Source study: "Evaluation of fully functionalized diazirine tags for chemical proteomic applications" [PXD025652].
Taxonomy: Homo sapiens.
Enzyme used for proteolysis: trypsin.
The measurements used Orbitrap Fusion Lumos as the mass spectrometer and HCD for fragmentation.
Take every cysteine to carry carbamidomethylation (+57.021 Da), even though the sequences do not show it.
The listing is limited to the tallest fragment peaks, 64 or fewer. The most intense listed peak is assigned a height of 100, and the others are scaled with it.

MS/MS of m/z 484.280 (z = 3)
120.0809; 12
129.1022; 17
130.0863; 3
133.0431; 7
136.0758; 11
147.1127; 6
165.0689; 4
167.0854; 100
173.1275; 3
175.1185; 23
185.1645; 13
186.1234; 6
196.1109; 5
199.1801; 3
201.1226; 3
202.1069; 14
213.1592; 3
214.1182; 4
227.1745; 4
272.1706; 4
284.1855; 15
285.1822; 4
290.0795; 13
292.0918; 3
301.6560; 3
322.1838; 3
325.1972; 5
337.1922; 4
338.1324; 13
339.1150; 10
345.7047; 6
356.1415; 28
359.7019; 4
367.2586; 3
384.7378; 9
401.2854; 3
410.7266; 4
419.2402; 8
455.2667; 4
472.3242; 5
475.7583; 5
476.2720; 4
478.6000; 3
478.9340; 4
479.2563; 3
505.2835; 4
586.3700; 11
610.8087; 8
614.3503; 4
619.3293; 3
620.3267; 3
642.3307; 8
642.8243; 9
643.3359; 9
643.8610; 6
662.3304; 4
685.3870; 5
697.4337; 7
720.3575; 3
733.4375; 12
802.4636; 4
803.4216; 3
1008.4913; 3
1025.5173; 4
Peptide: RGYKNVFNALIR (99%)
Mods: none | Formula: C66H107N21O16 | Theoretical neutral mass: 1449.8205 Da | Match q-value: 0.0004 | Observed mass: 1449.818 Da | Order taken from the database: R1-K4
Assignments:
ion	m/z
imm(F)	120.0809
imm(Y)	136.0758
y1	175.1185
b5-NH3^2	301.6560
b6^2	359.7019
y3	401.2854
y4	472.3242
precursor-NH3^3	478.6000
precursor-NH3^3 13C	478.9340
b4	505.2835
y5	586.3700
b5	619.3293
y6	733.4375